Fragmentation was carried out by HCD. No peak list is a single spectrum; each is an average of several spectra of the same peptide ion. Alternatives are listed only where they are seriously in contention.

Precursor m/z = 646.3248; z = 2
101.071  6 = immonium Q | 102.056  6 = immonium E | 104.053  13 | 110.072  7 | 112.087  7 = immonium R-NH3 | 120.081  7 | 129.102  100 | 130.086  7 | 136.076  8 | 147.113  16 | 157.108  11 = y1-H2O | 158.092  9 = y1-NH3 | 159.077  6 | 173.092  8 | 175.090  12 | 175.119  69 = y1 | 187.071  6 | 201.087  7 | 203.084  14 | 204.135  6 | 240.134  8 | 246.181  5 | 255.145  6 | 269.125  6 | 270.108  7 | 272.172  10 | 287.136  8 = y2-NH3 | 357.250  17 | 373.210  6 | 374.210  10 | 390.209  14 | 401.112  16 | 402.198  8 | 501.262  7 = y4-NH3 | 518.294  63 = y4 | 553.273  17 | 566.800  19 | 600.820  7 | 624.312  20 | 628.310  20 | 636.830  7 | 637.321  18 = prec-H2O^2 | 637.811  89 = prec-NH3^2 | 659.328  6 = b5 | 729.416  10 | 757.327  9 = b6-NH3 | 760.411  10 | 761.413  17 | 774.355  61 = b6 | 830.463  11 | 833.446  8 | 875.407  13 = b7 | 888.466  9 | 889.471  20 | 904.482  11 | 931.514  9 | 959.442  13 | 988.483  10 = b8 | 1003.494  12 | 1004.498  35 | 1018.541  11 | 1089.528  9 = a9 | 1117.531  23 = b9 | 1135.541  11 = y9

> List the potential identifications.
RC(+57.02)QTIDTLER (99%)

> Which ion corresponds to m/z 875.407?
m/z 875.407 is due to b7, that is, the first 7 residues (RCQTIDT), charge 1+.

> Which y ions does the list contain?
y1, y4 and y9.

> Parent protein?
Hemolysin expression-modulating protein Hha (hha, P0ACE3), residues 17 to 26.